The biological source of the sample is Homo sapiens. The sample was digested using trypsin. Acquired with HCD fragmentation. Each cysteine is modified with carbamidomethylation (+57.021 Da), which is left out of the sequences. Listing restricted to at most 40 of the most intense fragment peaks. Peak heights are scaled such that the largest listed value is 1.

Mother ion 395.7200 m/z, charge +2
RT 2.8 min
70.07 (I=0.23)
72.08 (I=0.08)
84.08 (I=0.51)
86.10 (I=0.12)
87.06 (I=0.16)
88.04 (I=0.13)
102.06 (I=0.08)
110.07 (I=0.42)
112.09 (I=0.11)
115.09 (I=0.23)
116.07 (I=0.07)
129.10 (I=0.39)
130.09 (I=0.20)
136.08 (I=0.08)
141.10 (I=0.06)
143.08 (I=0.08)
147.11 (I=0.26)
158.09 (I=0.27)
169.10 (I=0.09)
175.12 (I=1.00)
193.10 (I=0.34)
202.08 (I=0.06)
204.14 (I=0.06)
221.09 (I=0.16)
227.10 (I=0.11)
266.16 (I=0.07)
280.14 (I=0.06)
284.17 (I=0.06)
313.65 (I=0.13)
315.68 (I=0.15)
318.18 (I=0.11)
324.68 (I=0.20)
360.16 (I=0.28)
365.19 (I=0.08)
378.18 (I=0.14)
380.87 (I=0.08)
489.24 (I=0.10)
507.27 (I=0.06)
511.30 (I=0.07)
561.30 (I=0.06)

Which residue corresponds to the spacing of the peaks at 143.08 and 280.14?
The interval measures 137.06 and matches histidine (H), residue mass 137.06.

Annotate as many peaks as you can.
  147.11 y1 +K
  284.17 y2 +H
  511.30 y4 +NI
  324.68 y5²⁺ +H
  143.08 b2 +AA
  280.14 b3 +H
  507.27 b5 +NI
  129.10 y1-H2O
  130.09 y1-NH3
  266.16 y2-H2O
  115.09 a2
  365.19 HNI internal
  84.08 imm. K-NH3
  86.10 imm. L/I
  87.06 imm. N
  110.07 imm. H

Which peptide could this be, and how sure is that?
AAHNIHK
Est. probability: 0.90

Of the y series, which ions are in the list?
y1, y2, y4 and y5.

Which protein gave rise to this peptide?
Bargin (BARGIN, Q6ZT62), residues 53 to 59; number of other genes with the same peptide: 1.